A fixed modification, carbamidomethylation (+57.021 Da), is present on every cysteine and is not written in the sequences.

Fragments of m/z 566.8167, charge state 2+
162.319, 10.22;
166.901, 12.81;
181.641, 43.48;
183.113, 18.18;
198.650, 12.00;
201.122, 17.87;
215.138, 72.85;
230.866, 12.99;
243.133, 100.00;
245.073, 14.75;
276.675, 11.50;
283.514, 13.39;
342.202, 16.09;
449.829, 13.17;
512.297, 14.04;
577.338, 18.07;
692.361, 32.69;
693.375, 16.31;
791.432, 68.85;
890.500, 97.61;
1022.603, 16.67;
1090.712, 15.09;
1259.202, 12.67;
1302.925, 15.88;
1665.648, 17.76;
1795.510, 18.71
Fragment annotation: y5 (577.338) | y6 (692.361) | y7 (791.432) | y8 (890.500) | b2 (243.133) | b3 (342.202) | a2 (215.138)
Top hit: LEVVDMSVLK (0.90)
Chemical formula: C50H89N11O16S | Calculated mass: 1131.6209 Da | Error: -1.9 ppm | Bond coverage: 4 of 9 | From protein: Uncharacterized peptidase YFR006W (YFR006W, P43590) | Protein positions: 473-482 | Protein's organism: Saccharomyces cerevisiae | Observed mass: 1131.619 Da | Order not shown by the fragments: L1-E2, M6-K10

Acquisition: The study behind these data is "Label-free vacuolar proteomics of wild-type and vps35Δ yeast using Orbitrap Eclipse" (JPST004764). Biological source: Saccharomyces cerevisiae. Experimental condition: strain: BY4741; material: isolated vacuoles; genotype: vps35 deletion; time: stationary phase. Protein cleavage by trypsin. Spectra were recorded on Orbitrap Eclipse using HCD fragmentation.